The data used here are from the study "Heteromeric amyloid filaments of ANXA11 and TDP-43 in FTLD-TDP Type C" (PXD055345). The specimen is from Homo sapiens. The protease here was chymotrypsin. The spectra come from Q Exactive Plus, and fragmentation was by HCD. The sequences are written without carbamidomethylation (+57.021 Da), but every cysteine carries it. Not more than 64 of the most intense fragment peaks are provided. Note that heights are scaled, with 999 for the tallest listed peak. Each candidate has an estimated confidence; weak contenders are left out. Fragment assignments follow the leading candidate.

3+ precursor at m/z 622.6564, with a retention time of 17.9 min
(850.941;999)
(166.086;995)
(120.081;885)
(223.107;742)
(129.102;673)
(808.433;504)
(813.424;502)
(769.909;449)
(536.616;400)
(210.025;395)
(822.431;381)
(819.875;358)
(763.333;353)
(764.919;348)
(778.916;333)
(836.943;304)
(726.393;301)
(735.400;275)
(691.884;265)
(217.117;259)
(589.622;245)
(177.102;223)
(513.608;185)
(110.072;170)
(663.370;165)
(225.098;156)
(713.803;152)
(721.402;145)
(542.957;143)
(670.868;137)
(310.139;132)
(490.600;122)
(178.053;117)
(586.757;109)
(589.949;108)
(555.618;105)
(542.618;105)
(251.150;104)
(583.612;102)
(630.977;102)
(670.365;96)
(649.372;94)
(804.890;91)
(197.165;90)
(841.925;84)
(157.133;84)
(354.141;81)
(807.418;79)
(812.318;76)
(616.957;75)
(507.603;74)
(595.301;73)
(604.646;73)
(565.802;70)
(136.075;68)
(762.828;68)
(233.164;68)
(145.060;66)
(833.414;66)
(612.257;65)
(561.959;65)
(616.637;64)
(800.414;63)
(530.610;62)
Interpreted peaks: 166.086 = y1 +F, 223.107 = y2 +G, 310.139 = y3 +S, 612.257 = y7, 663.370 = b15²⁺, 691.884 = b16²⁺ +G, 735.400 = b17²⁺ +S, 778.916 = b18²⁺ +S, 822.431 = b19²⁺ +S, 850.941 = b20²⁺ +G, 726.393 = b17-H2O²⁺, 769.909 = b18-H2O²⁺, 813.424 = b19-H2O²⁺, 157.133 = a2, 145.060 = int(GS), 120.081 = imm. F
Call: ALARKGGAGGTRSAAGSSSGF (prob. 90%)
Formula: C76H128N28O27 | Error: -1.6 ppm | Share of listed intensity explained: 46% | Protein's organism: Homo sapiens | Observed mass: 1864.947 Da